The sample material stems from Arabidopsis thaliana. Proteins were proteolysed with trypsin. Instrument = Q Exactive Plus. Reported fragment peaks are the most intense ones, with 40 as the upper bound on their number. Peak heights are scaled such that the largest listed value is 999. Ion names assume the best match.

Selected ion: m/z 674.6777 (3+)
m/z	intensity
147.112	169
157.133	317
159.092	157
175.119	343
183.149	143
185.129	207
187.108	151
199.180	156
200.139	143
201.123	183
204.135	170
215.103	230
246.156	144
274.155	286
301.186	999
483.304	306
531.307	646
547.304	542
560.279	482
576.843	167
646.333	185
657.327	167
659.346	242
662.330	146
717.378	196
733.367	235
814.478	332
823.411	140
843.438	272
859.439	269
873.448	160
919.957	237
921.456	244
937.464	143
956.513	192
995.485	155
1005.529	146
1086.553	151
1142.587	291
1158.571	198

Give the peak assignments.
{"147.112": "y1", "157.133": "a2", "185.129": "b2", "274.155": "y4²⁺", "483.304": "y4-CH4SO", "547.304": "y4", "662.330": "y5", "733.367": "y6", "843.438": "b7", "937.464": "y8", "1142.587": "b10"}

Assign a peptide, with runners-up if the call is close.
1. LAMIREELEGFADPM[Oxidation]RK [0.99]

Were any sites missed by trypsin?
2 left uncut: after R5 and R16.

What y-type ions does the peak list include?
y1, y4, y5, y6 and y8.